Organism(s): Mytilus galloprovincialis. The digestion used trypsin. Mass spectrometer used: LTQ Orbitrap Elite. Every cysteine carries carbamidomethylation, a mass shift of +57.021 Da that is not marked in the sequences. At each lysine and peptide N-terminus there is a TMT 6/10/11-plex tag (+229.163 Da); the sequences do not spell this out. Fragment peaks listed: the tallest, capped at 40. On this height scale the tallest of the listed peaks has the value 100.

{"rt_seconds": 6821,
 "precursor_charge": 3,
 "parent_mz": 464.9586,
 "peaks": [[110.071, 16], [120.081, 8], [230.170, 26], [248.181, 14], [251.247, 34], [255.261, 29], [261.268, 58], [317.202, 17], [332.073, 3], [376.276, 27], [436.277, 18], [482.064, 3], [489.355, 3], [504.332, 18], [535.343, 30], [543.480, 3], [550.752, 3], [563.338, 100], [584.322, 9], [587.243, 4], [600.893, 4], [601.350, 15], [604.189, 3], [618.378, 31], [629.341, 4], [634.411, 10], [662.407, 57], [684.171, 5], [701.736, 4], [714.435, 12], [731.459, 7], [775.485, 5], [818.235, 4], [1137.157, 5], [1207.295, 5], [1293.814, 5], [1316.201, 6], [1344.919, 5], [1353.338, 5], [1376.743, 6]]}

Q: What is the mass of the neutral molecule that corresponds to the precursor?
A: 1391.854 Da, from (m/z − 1.00728) × 3.

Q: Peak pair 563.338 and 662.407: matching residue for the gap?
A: Difference 99.069, in line with valine (V) (residue mass 99.068).

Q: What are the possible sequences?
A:
#1 SFVVINQK | 99%

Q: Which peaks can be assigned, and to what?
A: 376.28 (y1) | 504.33 (y2) | 618.38 (y3) | 731.46 (y4) | 317.20 (b1) | 563.34 (b3) | 662.41 (b4) | 775.49 (b5) | 601.35 (y3-NH3) | 714.44 (y4-NH3) | 436.28 (a2) | 535.34 (a3) | 634.41 (a4) | 120.08 (Imm-F) | 230.17 (whole tag)

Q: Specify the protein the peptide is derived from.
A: T-complex protein 1 subunit zeta (MGAL_10B007667, A0A8B6F9J1), residues 288 to 295.

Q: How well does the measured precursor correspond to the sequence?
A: The error is -0.2 ppm relative to the theoretical m/z of 464.9587.

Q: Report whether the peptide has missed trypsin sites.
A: No, none.

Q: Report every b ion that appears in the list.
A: b1, b3, b4 and b5.